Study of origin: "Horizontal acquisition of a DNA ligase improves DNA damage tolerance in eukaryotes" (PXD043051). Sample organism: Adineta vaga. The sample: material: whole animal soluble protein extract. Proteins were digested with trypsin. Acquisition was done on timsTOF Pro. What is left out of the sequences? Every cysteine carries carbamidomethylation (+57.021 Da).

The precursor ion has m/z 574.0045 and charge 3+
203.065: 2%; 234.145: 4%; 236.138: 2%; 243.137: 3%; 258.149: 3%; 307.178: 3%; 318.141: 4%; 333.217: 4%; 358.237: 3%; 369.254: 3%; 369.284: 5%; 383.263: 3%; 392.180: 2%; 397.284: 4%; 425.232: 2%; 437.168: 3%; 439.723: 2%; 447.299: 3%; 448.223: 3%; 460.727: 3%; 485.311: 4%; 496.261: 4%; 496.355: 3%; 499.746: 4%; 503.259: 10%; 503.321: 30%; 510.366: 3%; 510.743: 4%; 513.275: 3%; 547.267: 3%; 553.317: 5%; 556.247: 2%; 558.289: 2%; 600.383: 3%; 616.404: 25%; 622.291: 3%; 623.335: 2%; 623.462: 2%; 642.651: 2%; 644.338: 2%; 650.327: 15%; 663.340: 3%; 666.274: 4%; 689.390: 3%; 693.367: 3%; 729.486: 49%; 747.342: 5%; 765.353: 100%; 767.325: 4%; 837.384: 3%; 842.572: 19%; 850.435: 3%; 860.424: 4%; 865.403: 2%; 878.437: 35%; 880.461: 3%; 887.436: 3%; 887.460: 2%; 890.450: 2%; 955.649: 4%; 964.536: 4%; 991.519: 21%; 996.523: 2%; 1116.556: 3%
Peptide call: none found
Observed mass: 1718.992 Da